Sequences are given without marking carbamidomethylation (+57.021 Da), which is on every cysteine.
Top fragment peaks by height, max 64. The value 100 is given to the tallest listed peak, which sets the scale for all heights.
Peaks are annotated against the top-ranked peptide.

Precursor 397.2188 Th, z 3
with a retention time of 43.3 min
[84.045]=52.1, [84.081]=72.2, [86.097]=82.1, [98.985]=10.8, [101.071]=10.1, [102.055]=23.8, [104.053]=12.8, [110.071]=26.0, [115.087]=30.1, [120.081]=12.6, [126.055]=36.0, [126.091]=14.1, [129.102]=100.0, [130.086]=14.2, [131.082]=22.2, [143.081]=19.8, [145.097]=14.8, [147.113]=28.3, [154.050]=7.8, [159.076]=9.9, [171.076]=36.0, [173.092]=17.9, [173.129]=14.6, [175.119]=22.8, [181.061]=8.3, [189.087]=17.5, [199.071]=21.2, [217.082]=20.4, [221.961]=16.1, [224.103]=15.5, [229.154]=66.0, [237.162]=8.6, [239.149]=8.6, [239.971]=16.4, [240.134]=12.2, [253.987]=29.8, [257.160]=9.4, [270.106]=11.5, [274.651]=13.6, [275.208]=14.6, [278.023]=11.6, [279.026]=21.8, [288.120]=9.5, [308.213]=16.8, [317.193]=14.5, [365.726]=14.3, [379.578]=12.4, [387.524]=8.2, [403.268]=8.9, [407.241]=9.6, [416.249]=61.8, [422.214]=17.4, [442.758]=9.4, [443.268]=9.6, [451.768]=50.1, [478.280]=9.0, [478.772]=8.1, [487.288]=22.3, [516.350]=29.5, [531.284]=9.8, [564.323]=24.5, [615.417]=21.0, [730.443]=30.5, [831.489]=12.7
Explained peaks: y1+ (147.113), y2+ (275.208), y3+ (403.268), y4+ (516.350), y5+ (615.417), y5++ (308.213), y6+ (730.443), y6++ (365.726), y7+ (831.489), y7++ (416.249), y8++ (451.768), y9++ (487.288), b2+ (217.082), b3+ (288.120), y1-H2O+ (129.102), y1-NH3+ (130.086), y7-H2O++ (407.241), y9-H2O++ (478.280), y9-NH3++ (478.772), b2-H2O+ (199.071), b3-H2O+ (270.106), a1+ (102.055), a2+ (189.087), Imm-E-H2O (84.045), Imm-K-NH3 (84.081), Imm-L/I (86.097), Imm-Q (101.071)
Suggested sequence: ESAATDVLQKK [99%]
Molecular formula: C50H88N14O19 | Error: -0.4 ppm | Intensity explained: 54% | Protein match: DnaJ homolog subfamily C member 11 (DNAJC11, Q9NVH1) | Protein positions: 425-435 | Precursor neutral mass: 1188.635 Da

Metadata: Species listed for the study: Homo sapiens and Mus musculus. The proteins were cleaved with trypsin. Mass spectrometer used: Q Exactive.